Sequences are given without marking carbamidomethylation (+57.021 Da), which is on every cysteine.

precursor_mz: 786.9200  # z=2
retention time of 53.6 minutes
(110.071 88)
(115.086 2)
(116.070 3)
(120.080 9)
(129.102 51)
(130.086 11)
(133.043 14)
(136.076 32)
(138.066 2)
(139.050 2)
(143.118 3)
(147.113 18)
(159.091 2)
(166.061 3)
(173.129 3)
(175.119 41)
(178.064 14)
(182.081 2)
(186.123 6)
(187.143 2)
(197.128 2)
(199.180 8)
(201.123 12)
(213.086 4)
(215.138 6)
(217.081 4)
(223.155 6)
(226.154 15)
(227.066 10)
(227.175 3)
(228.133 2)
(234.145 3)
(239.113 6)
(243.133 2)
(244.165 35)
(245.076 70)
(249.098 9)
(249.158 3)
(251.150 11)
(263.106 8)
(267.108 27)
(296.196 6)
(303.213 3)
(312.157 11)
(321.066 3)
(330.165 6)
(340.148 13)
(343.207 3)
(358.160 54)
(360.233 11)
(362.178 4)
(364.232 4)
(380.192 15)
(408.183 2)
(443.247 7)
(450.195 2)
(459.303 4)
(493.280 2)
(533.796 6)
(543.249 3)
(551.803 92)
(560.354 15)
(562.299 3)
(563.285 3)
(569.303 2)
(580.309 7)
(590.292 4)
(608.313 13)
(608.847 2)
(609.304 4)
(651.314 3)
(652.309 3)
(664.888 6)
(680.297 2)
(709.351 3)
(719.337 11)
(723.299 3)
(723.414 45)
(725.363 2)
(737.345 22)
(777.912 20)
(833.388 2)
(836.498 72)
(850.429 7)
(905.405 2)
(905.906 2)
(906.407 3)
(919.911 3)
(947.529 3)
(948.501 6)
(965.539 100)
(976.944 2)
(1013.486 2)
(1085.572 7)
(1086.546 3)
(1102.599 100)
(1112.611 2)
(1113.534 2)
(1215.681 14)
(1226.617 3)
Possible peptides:
* EDLIHEIYTVGKR, probability 99%
Elemental formula: C70H113N19O22 | Monoisotopic mass: 1571.8308 Da | Backbone bonds with an ion: 11 of 12 | Protein match: Large ribosomal subunit protein uL30 (RPL7, P18124) | Position in protein: 188-200 | Order taken from the database: E1-D2
Peak labels: 175.119 is y1; 303.213 is y2; 360.233 is y3; 459.303 is y4; 560.354 is y5; 723.414 is y6; 836.498 is y7; 965.539 is y8; 1102.599 is y9; 551.803 is y9++; 1215.681 is y10; 664.888 is y11++; 245.076 is b2; 358.160 is b3; 737.345 is b6; 850.429 is b7; 1013.486 is b8; 343.207 is y3-NH3; 947.529 is y8-H2O; 1085.572 is y9-NH3; 227.066 is b2-H2O; 340.148 is b3-H2O; 590.292 is b5-H2O; 719.337 is b6-H2O; 217.081 is a2; 330.165 is a3; 709.351 is a6; 777.912 is p-H2O++; 173.129 is internal TV-CO; 186.123 is internal GK; 199.180 is internal LI-CO; 201.123 is internal TV; 215.138 is internal EI-CO; 223.155 is internal IH-CO; 227.175 is internal LI; 239.113 is internal HE-CO; 243.133 is internal EI; 249.098 is internal HE-H2O; 251.150 is internal IH; 267.108 is internal HE; 362.178 is internal IHE-H2O; 364.232 is internal LIH; 380.192 is internal IHE; 110.071 is immonium H; 136.076 is immonium Y

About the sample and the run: Derived from Homo sapiens. Sample details: clinical group: rheumatoid arthritis; material: CD4+ T cells; method: LC-MS/MS Q Exactive. MS/MS fragmentation: HCD.